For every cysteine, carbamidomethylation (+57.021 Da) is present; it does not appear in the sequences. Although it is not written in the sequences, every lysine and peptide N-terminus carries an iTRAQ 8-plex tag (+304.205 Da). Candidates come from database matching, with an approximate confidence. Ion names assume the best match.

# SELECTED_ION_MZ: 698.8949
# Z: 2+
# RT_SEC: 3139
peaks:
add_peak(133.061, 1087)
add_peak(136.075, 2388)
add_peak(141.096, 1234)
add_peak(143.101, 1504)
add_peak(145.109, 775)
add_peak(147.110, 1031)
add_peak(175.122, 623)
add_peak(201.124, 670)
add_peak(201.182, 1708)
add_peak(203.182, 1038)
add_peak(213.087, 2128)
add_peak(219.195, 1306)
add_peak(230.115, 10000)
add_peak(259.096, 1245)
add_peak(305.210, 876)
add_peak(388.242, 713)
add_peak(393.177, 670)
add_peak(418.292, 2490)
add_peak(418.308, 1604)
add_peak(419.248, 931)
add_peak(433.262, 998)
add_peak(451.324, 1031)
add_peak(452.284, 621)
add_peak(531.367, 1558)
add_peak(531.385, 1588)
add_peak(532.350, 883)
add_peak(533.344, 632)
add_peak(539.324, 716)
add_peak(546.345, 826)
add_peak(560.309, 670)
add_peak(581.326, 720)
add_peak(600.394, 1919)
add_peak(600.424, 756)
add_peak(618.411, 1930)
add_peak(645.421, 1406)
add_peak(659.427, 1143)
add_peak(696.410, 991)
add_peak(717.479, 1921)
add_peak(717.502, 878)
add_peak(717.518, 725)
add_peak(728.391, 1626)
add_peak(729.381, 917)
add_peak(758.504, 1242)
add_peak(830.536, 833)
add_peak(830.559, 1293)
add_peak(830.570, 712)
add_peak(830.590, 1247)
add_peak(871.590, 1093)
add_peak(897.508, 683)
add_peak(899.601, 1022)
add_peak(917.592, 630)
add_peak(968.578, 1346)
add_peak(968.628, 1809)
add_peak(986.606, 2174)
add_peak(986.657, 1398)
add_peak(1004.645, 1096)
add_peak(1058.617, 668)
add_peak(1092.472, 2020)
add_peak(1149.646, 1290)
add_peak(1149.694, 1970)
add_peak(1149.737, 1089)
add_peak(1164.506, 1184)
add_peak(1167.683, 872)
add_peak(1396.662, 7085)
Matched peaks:
133.061 y1 +N
230.115 y2 +P
393.177 y3 +Y
418.292 b1 +I
531.385 b2 +L
618.411 b3 +S
717.479 b4 +V
830.570 b5 +I
917.592 b6 +S
1004.645 b7 +S
1167.683 b8 +Y
213.087 y2-NH3
600.394 b3-H2O
899.601 b6-H2O
986.606 b7-H2O
1149.694 b8-H2O
136.075 imm. Y
305.210 tag ion
Proposed peptides:
1. ILSVISSYPN | 99%
PTMs: only the fixed ones
Theoretical neutral mass: 1395.7916 Da
Precursor mass error: -11.7 ppm
Intensity explained: 39%
Bonds covered: 9 of 9
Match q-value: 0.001
Taxon: Arachis hypogaea
Neutral mass: 1395.775 Da
Termini: one end was not made by the enzyme
Order taken from the database: none

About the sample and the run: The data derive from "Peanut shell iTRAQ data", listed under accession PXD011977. In terms of species, the sample is from Arachis hypogaea. Protease for the digest: trypsin. MS instrument: TripleTOF 5600.